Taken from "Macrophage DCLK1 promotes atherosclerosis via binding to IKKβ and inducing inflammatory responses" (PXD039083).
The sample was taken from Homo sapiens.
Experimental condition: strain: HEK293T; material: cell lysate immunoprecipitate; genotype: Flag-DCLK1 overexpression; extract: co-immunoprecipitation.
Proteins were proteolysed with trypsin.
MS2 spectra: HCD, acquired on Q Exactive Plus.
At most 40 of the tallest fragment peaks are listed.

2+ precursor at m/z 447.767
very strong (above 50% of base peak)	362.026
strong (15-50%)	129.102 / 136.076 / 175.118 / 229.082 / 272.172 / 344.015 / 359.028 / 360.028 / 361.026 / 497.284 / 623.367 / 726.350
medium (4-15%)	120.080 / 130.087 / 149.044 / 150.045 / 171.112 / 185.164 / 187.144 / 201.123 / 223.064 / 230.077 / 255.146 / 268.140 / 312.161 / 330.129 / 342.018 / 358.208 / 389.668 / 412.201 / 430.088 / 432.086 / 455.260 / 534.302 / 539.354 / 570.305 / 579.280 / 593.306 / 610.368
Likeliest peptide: RLQPQPR
Posterior probability: 0.70
Alternatives: RQLPQPR [0.10]
Observed mass: 893.519 Da
Marked peaks (first sequence): {"y4": 497.284, "y2": 272.172, "y1": 175.118, "b5": 623.367, "y2-NH3": 255.146}